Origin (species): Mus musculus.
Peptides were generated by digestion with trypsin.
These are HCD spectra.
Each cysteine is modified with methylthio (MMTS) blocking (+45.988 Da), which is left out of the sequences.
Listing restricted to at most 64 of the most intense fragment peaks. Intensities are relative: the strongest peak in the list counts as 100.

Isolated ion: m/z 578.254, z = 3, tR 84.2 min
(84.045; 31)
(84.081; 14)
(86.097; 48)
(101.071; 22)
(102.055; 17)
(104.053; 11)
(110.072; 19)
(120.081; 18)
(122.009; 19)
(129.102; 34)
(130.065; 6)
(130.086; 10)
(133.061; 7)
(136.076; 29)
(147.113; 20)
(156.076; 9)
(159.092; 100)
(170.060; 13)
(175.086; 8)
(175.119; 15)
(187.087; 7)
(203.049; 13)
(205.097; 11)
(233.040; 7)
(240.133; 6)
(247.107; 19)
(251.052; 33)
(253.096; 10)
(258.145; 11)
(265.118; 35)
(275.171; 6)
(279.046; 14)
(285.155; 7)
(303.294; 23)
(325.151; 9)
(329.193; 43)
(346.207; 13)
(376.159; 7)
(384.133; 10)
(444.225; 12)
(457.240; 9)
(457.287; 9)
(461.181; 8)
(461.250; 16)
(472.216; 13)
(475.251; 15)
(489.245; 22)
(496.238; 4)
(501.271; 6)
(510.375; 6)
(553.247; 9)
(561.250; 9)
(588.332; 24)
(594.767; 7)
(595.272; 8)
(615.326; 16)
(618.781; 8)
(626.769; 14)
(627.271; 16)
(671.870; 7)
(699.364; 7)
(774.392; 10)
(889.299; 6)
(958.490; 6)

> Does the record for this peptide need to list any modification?
No, none.

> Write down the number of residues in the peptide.
Length: 14 residues.

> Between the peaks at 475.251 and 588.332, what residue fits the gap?
Measured gap 113.081 versus residue mass 113.084: a match to leucine or isoleucine (L/I).

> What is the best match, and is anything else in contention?
#1 CEMDHLNQQLEAQK (0.99)

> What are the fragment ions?
147.113 y1, 275.171 y2, 346.207 y3, 475.251 y4, 588.332 y5, 958.490 y8, 279.046 b2, 889.299 b7, 129.102 y1-H2O, 130.086 y1-NH3, 258.145 y2-NH3, 457.240 y4-H2O, 699.364 y6-NH3, 122.009 a1, 251.052 a2, 384.133 internal-MDH, 84.045 imm E-H2O, 84.081 imm K-NH3, 86.097 imm L/I, 101.071 imm Q, 102.055 imm E, 104.053 imm M, 110.072 imm H